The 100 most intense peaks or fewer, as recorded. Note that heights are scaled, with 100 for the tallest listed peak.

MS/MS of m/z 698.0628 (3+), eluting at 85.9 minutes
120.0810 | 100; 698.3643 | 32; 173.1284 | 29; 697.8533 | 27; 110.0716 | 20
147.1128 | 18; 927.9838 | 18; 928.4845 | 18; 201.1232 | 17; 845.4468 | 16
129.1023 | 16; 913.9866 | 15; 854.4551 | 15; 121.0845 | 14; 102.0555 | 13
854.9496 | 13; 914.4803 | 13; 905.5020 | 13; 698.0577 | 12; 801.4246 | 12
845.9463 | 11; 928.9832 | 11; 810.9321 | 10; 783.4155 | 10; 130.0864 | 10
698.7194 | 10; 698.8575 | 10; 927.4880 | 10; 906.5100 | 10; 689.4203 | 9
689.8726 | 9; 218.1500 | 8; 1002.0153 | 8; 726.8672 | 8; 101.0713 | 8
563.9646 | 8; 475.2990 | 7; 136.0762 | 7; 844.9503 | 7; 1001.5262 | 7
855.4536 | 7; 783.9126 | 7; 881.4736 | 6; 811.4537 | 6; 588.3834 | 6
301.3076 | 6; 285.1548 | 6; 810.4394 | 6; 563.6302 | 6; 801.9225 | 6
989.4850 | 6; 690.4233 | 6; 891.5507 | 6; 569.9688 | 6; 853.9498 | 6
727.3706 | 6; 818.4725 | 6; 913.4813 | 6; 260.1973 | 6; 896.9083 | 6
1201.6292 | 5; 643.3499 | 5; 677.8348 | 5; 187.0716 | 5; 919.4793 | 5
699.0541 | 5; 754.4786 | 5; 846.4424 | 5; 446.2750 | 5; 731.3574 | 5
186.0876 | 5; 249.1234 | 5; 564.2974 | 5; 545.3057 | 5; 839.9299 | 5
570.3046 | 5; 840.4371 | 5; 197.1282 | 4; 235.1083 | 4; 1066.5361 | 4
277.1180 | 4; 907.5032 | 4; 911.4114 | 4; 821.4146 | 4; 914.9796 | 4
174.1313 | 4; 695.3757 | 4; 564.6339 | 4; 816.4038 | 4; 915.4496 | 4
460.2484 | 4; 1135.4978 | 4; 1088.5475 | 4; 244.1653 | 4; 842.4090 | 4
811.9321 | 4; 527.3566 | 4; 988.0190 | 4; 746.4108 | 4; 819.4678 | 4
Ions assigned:
101.0713,a1
102.0555,imm E
110.0716,imm H
120.0810,imm F
121.0845,imm F+i
129.1023,y1-H2O
130.0864,y1-NH3
147.1128,y1
201.1232,y2-NH3
218.1500,y2
446.2750,y8^2
527.3566,y5
698.0577,parent^3
726.8672,b12^2
727.3706,b12^2+i
754.4786,y7
783.4155,b13^2
783.9126,b13^2+i
842.4090,b7
881.4736,b15^2
891.5507,y8
989.4850,b8
1088.5475,b9
1201.6292,b10
First choice: QQRNEVSFVIHNLPVLAK (99%)
Theoretical neutral mass: 2091.1589 Da
Error: +3.7 ppm
Intensity explained: 34%
Bonds covered: 10 of 17
Neutral mass: 2091.167 Da
Residues whose order the peaks leave open: Q1-S7, P14-V15

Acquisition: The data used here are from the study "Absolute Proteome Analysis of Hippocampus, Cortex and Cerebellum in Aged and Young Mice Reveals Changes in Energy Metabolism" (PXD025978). Derived from Mus musculus. Sample conditions: strain: C57BL/10J; extract: SDS lysate, MED FASP LysC and trypsin digest. The digesting enzyme was trypsin. Acquisition details: instrument Q Exactive HF, fragmentation HCD.